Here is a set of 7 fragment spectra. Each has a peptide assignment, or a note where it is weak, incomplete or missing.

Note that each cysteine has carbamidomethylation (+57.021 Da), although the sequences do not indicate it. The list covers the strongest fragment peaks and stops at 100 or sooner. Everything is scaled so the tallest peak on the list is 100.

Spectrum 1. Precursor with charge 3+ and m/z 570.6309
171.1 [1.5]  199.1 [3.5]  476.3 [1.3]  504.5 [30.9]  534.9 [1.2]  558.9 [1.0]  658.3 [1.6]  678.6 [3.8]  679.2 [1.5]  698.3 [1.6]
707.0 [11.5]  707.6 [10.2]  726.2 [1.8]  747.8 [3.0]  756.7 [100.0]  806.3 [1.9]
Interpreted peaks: none
Ranking: no reliable match

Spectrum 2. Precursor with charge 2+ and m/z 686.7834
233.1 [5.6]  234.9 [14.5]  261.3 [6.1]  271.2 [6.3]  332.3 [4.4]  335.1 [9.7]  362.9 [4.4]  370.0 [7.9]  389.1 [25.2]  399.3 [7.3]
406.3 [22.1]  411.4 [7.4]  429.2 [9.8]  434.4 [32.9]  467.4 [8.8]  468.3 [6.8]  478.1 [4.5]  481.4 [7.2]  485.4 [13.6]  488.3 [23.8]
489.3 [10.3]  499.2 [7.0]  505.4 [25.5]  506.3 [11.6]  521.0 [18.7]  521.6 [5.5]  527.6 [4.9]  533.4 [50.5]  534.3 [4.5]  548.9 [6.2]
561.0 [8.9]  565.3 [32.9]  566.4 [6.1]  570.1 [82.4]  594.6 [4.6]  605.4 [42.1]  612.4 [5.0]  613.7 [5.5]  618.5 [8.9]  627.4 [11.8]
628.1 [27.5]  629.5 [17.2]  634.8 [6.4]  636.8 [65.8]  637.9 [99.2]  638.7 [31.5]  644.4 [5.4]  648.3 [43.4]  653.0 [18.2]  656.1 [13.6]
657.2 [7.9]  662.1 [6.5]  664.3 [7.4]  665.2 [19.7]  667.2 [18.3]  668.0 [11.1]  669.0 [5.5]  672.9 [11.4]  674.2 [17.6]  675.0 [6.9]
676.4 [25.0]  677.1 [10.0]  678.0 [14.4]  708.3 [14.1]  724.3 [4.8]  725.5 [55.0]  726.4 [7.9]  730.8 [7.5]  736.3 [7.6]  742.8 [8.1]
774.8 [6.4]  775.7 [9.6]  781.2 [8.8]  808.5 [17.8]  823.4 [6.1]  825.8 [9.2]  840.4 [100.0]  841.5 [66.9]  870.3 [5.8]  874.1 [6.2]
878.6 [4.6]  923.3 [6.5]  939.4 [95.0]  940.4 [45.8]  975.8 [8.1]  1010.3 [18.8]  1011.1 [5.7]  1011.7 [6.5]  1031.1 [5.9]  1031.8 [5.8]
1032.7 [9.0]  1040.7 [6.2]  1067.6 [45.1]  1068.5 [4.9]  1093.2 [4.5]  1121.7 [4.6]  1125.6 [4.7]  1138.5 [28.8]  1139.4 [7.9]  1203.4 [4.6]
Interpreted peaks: y3 +S[Phospho]PK = 411.4, y5 +PG = 565.3, y6 +C = 725.5, y7 +D = 840.4, y8 +V = 939.4, y9 +A = 1010.3, y10 +G = 1067.6, y11 +A = 1138.5, y11^2 = 570.1, y12^2 +A = 605.4, b5 = 434.4, b6 +V = 533.4, b7 +D = 648.3, b8 +C = 808.5, y5-98 = 467.4, y6-98 = 627.4, y6-17 = 708.3, y7-17 = 823.4, y10-98^2 = 485.4, y11-98 = 1040.7, y11-98^2 = 521.0, a5 = 406.3, precursor-98^2 = 637.9, precursor-18^2 = 678.0, y5 iso1 = 566.4, y6 iso1 = 726.4, y7 iso1 = 841.5, y8 iso1 = 940.4, y10 iso1 = 1068.5, y11 iso1 = 1139.4
Ranking:
1) YAAGAVDCPGS[Phospho]PK: 0.99

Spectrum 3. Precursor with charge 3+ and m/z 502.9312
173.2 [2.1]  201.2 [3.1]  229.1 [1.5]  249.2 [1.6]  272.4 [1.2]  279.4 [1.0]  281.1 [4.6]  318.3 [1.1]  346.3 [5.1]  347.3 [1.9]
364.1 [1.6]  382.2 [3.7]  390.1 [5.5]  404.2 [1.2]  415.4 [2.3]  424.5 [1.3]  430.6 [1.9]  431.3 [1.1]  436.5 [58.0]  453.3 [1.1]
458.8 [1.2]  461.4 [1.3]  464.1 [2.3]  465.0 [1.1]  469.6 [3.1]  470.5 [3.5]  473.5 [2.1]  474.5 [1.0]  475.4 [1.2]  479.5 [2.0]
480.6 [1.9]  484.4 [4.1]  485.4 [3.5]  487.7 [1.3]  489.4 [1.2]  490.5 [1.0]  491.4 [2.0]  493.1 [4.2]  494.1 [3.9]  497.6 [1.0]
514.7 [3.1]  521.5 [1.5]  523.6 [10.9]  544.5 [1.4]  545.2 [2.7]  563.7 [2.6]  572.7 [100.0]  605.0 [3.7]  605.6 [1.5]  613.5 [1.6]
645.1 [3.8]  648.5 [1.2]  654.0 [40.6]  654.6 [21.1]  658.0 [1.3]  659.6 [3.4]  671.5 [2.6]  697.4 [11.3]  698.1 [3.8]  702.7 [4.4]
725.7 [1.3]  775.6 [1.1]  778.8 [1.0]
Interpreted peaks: y8^2 = 473.5, y10^2 +PT = 572.7, y11^2 +Y = 654.0, y11^3 = 436.5, y12^2 +S = 697.4, b2 +LS = 201.2, y11-98^2 = 605.0, a2 = 173.2, y9^2 or y10-98^2 = 523.6
Ranking:
1) LSYPTS[Phospho]PALPKPR: 0.98

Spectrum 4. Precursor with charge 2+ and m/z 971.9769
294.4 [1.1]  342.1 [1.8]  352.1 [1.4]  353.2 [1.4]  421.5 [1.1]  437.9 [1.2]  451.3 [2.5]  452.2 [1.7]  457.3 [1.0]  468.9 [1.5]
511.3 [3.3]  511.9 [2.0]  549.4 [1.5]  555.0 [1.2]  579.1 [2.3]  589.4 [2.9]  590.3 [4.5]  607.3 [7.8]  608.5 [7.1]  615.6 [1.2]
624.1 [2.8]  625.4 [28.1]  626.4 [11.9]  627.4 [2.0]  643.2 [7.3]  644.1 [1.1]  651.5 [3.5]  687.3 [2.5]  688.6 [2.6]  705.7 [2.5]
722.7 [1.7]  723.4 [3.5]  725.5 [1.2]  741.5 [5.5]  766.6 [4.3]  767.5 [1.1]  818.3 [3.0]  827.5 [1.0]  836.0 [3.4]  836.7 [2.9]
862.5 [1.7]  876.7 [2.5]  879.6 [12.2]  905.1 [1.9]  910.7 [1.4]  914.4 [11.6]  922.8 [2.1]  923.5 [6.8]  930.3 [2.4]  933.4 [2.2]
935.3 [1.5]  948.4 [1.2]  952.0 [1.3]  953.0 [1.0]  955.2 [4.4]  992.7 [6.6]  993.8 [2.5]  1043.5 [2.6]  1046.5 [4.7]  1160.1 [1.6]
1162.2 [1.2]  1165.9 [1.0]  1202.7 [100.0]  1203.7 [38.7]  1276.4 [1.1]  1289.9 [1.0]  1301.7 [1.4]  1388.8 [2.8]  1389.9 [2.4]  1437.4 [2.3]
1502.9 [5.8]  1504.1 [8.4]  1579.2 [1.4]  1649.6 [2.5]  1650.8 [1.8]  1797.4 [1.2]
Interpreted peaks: y5 = 651.5, y6 +D = 766.6, y7 +L = 879.6, y8 +I = 992.7, y10 +PL = 1202.7, y13 +NSV = 1502.9, b7 = 741.5, b5-98 = 457.3, b6-17 = 625.4, b7-18 = 723.4, b9-18 = 933.4, b10-18 = 1046.5, b6-17 iso1 = 626.4, y6 iso1 = 767.5, y8 iso1 = 993.8, y10 iso1 = 1203.7
Ranking:
1) SSS[Phospho]VNSVPLILDIEDFK: 0.60
2) S[Phospho]SSVNSVPLILDIEDFK: 0.20
3) SS[Phospho]SVNSVPLILDIEDFK: 0.15

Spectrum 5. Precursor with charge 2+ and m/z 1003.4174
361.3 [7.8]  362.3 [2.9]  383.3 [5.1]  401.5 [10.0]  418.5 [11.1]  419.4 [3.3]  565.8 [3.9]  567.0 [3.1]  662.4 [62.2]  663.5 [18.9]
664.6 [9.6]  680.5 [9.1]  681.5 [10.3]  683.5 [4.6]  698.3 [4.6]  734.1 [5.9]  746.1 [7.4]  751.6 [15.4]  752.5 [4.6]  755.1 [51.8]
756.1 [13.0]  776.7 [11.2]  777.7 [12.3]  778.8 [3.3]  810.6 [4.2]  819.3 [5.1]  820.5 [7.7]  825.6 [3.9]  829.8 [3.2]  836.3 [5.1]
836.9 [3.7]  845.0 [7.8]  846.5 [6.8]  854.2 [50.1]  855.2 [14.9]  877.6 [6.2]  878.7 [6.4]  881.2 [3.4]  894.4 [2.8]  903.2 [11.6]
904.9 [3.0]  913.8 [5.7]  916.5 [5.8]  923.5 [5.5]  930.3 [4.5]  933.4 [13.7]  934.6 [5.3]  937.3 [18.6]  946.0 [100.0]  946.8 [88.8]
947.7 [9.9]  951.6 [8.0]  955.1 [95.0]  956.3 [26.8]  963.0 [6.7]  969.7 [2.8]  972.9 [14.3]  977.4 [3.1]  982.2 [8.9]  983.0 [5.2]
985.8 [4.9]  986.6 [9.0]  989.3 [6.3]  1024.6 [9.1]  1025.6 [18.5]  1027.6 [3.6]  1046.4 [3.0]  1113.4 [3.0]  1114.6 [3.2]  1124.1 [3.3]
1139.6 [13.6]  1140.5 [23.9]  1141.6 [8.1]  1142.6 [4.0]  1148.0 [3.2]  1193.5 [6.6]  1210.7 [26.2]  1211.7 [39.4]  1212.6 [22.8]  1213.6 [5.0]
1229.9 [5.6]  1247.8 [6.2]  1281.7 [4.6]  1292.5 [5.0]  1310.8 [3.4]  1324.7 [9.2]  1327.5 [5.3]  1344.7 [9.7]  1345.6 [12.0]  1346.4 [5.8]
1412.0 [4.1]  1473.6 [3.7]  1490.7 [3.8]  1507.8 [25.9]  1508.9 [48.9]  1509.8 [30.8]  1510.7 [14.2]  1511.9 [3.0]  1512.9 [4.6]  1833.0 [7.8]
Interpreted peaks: none
Ranking: no reliable match

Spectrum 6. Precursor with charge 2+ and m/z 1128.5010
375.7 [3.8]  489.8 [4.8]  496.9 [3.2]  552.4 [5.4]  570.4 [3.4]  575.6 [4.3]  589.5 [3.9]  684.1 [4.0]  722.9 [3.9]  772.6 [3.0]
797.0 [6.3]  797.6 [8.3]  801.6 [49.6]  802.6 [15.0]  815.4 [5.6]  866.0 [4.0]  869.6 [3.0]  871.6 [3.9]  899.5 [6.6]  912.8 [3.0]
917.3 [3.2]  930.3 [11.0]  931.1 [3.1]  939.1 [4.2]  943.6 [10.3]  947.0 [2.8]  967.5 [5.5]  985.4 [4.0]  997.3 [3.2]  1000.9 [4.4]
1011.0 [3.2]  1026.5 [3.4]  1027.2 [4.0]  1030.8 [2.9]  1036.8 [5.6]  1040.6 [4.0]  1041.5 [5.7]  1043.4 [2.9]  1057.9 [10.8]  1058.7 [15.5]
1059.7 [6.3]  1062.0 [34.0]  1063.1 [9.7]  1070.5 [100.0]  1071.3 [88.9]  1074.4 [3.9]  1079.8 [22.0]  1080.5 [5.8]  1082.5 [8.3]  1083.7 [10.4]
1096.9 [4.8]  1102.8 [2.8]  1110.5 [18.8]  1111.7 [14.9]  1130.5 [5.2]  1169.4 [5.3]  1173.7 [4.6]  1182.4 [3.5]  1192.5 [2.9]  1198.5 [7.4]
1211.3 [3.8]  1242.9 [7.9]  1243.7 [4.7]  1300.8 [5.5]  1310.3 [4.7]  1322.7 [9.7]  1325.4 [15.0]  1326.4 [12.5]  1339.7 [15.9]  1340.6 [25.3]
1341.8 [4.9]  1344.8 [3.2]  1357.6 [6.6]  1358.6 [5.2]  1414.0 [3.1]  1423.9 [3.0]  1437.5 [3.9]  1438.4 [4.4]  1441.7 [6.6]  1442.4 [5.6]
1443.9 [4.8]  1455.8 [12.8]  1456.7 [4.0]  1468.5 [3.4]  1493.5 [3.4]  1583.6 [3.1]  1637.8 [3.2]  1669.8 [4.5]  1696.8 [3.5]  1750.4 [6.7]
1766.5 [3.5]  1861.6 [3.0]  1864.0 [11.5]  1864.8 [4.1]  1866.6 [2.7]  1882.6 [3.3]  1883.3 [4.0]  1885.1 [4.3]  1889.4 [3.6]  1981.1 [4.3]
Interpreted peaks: y5 = 575.6, y7 +PE = 801.6, y8 +E = 930.3, y9 +Q = 1058.7, y10 +D = 1173.7, y11 +S[Phospho] = 1340.6, y12 +T = 1441.7, y14 +DL = 1669.8, b8 = 815.4, b10 +TS[Phospho] = 1083.7, b11 +D = 1198.5, b13 +QE = 1455.8, y9-17 = 1041.5, y11-18 = 1322.7, b6-17 = 570.4, b8-18 = 797.6, b10-98 = 985.4, b13-98 = 1357.6, b15-98 = 1583.6, b17-18 = 1864.0, precursor-98^2 = 1079.8, y7 iso1 = 802.6, y9 iso1 = 1059.7, y11 iso1 = 1341.8, b13-98 iso1 = 1358.6
Ranking:
1) ASVNSQDLTS[Phospho]DQEPESIVEK: 0.90
2) ASVNSQDLT[Phospho]SDQEPESIVEK: 0.05

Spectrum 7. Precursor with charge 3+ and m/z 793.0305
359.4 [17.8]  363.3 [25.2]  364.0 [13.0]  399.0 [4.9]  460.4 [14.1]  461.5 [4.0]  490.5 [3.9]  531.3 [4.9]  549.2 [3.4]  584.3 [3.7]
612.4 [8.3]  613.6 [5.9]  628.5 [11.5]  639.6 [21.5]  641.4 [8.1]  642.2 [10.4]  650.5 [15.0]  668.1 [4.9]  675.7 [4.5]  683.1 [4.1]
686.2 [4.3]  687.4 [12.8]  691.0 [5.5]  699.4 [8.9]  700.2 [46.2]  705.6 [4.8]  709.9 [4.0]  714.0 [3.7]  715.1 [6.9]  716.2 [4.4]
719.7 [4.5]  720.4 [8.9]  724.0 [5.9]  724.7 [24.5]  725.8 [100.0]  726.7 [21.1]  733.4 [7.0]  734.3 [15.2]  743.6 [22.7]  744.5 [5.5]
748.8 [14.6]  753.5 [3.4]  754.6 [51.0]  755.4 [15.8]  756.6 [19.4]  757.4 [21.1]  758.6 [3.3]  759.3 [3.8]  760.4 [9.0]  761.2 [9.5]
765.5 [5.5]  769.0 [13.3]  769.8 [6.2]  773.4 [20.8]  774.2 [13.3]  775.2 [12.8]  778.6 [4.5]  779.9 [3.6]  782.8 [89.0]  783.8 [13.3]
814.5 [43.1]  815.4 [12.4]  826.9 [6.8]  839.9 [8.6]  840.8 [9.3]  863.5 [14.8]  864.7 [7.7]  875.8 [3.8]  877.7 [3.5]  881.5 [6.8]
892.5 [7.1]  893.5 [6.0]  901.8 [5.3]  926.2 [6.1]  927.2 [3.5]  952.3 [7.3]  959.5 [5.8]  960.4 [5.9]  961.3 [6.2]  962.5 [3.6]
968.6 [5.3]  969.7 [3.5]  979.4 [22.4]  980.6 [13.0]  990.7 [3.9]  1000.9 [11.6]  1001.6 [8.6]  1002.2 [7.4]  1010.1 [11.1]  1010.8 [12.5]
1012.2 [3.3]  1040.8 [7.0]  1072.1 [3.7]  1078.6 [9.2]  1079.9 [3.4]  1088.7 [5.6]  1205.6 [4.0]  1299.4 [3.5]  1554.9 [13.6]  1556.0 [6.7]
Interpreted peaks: y3 +PSR = 359.4, y4 +T = 460.4, y5 +A = 531.3, y6 +P = 628.5, y7^2 +P = 363.3, y8 +S[Phospho] = 892.5, y9 +S = 979.4, y10 +V = 1078.6, y13^2 +PSF = 705.6, y15^2 +PG = 782.8, y16^2 +D = 839.9, y18^2 +GD = 926.2, b6 = 584.3, b7 +D = 699.4, b8 +D = 814.5, b10 +PG = 968.6, b13^2 +PSF = 650.5, b14^2 +V = 700.2, b15^2 +S = 743.6, b19^2 = 959.5, b20^2 +T = 1010.1, y9-98 = 881.5, y15-98^2 = 733.4, b16-98 = 1554.9, y21^3 or y7 = 725.8, y14^2 or b15-18^2 = 734.3, precursor-98^3 = 760.4, y4 iso1 = 461.5, b8 iso1 = 815.4, b10 iso1 = 969.7, b16-98 iso1 = 1556.0
Ranking:
1) SDPVKGDDPGPSFVSS[Phospho]PPATPSR: 0.85
2) SDPVKGDDPGPSFVS[Phospho]SPPATPSR: 0.10

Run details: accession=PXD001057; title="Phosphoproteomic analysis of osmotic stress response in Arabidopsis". Sample origin: Arabidopsis thaliana. Instrument = LTQ Orbitrap. Expect fragment mass errors of up to 0.5 m/z.